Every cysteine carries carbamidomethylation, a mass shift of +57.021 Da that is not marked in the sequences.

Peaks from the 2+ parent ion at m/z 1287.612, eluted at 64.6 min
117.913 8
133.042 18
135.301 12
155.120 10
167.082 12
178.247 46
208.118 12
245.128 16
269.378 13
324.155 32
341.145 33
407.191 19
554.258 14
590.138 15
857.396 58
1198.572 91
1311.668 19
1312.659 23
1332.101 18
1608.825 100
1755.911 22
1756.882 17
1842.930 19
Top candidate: CPPETFSFPSLLPMIPGMYAYR
Assignment confidence: high, 90%
Other possibilities: none in contention
PTMs: only the fixed ones
Intensity explained: 60%
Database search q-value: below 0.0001
Precursor neutral mass: 2573.209 Da
Peak annotations:
857.396 → y7
1198.572 → y10
1311.668 → y11
1608.825 → y14
1755.911 → y15
1842.930 → y16
133.042 → a1
245.128 → int(FP)
324.155 → int(PPE)

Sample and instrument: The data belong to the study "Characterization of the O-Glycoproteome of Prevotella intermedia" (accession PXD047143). In terms of species, the sample is from Prevotella intermedia ATCC 25611 = DSM 20706. Sample details: strain: ATCC 25611. The digestion used trypsin. Data acquired on Orbitrap Fusion Lumos.